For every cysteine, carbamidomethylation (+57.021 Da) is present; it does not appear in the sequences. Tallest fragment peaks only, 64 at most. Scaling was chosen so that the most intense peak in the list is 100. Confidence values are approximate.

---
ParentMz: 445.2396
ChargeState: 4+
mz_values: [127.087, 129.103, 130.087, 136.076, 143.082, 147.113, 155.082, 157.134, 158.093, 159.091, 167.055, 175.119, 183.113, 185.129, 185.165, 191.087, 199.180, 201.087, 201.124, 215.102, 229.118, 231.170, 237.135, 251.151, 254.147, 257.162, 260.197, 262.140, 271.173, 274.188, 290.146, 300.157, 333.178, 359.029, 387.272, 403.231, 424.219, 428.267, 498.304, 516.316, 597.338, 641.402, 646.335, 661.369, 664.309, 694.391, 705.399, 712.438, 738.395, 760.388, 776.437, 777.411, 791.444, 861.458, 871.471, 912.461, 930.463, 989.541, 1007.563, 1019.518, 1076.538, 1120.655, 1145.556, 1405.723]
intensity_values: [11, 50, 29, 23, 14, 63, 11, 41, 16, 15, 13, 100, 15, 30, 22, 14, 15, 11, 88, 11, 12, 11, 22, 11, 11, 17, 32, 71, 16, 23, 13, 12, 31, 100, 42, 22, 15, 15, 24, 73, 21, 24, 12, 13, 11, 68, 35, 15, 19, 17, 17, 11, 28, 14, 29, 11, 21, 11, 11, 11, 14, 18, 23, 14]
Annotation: 175.12 = y1; 274.19 = y2; 387.27 = y3; 516.32 = y4; 237.14 = b2; 760.39 = b6; 424.22 = b7^2; 1019.52 = b9; 1076.54 = b10; 158.09 = y1-17; 257.16 = y2-17; 498.30 = y4-18; 930.46 = b8-18; 1145.56 = b11-18
Candidates:
- VHICHLSTAGSVEIVR: 99%
Molecular formula: C76H128N24O23S
Mass error: -0.7 ppm
Share of listed intensity explained: 26%
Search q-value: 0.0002
From protein: Dihydroorotase (pyrC, A0ABY3ZA97)
Residues: 227-242
Taxon: Streptomyces rimosus
Observed mass: 1776.929 Da
Residues the ladder does not order: V1-H2, I3-L6, T8-A9, S11-V12

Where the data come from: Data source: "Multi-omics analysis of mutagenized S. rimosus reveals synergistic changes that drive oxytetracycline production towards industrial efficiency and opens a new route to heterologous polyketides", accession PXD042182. Sample source (organism): Streptomyces rimosus subsp. rimosus. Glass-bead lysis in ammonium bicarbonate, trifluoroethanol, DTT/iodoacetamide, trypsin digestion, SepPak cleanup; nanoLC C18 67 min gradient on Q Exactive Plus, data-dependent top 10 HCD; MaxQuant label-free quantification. Experimental condition: material: cells. Protease for the digest: trypsin. Peaks come from MaxQuant's processed lists, in which most multiply charged fragments are given as 1+.